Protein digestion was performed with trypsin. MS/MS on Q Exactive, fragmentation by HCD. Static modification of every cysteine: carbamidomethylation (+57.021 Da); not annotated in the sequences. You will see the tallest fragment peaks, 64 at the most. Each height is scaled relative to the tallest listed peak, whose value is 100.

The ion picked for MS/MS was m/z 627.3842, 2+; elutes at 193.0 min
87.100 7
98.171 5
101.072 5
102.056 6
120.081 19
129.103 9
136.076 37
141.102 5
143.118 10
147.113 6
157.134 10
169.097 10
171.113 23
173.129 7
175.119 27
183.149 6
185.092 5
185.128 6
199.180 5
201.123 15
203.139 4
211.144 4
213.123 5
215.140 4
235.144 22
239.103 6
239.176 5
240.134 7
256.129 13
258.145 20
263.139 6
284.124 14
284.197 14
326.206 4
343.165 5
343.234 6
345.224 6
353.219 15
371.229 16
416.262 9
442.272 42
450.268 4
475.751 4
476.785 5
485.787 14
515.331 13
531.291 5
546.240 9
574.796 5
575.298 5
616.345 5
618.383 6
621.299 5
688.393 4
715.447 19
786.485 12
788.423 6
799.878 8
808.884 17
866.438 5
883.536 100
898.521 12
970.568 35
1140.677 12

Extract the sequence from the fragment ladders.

The precursor appears at m/z 627.3842 with charge 2+; its neutral mass is 1252.754 Da.

y series (read from the C-terminus; start 19.018, water plus a proton):
y1 175.119: +156.101 = R
y3 345.224: +170.105 = a gap (could be A + V, or G + L/I, in either order)
y4 416.262: +71.038 = A
y5 515.331: +99.069 = V
y7 715.447: +200.116 = a gap (could be L/I + S, or T + V, in either order)
y8 786.485: +71.038 = A
y9 883.536: +97.051 = P
y10 970.568: +87.032 = S
y12 1140.677: +170.109 = a gap (could be A + V, or G + L/I, in either order)
From the end of the y ladder to the whole peptide (MH+): 113.08 = L/I

Stepping through the b ions from the N-terminus, beginning from a proton (1.007):
b2 171.113: +170.106 = a gap (could be A + V, or G + L/I, in either order)
b3 284.197: +113.084 = L/I
b4 371.229: +87.032 = S

Between the cleavages of b 171.113 and y 1140.677, by the precursor mass: 57.02 = G

These steps get as far as LGLSPA[200.116]VA[170.105]R, leaving the gaps open. L stands for leucine or isoleucine, which have the same mass.

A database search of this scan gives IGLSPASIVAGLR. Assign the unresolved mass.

The gap of 200.116 is SI, calculated 200.116.
The gap of 170.105 is GL, calculated 170.106.
The peptide's calculated mass is 1252.750 Da.

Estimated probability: 0.99
Matched peaks: 141.102 = internal-PA-CO; 143.118 = a2; 169.097 = internal-PA; 171.113 = b2; 173.129 = internal-LS-CO; 175.119 = y1; 185.092 = internal-SP; 201.123 = internal-LS; 240.134 = internal-GLS-H2O; 256.129 = internal-SPA; 258.145 = internal-GLS; 284.197 = b3; 343.234 = a4; 345.224 = y3; 353.219 = b4-H2O; 371.229 = b4; 416.262 = y4; 442.272 = y9++; 450.268 = b5-H2O; 476.785 = y10-H2O++; 485.787 = y10++; 515.331 = y5; 618.383 = precursor-H2O++; 715.447 = y7; 786.485 = y8; 883.536 = y9; 970.568 = y10; 1140.677 = y12